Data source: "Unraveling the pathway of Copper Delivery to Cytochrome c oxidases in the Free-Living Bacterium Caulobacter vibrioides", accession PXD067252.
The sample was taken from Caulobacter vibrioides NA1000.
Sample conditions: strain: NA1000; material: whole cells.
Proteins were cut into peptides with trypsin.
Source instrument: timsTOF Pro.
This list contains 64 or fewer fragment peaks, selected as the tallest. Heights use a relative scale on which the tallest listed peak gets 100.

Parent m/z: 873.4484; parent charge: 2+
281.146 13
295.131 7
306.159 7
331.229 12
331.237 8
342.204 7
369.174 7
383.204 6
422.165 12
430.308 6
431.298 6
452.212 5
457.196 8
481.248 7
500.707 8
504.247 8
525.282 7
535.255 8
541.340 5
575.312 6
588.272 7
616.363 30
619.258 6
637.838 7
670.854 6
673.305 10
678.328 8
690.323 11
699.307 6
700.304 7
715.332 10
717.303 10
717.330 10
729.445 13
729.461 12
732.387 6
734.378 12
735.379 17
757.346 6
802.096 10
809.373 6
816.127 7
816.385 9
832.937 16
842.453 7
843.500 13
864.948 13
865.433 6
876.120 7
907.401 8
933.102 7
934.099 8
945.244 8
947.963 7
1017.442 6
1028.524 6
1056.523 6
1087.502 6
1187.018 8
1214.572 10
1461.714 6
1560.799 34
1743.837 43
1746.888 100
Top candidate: GQVGDM[+15.9949]IWNIGEVIAK
Assignment confidence: 99%
Molecular formula: C77H124N20O24S
Error: +0.3 ppm
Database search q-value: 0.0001
From protein: Fumarylpyruvate hydrolase (CCNA_03682, A0A0H3CE09)
Location: 166-181
Fragment annotation: 331.237 [y3], 430.308 [y4], 616.363 [y6], 729.445 [y7], 843.500 [y8], 1461.714 [y13], 1560.799 [y14], 457.196 [b5], 717.330 [b7], 1017.442 [b9], 541.340 [y5-H2O], 699.307 [b7-H2O], 700.304 [b7-NH3], 864.948 [p-NH3++], 342.204 [int EVI]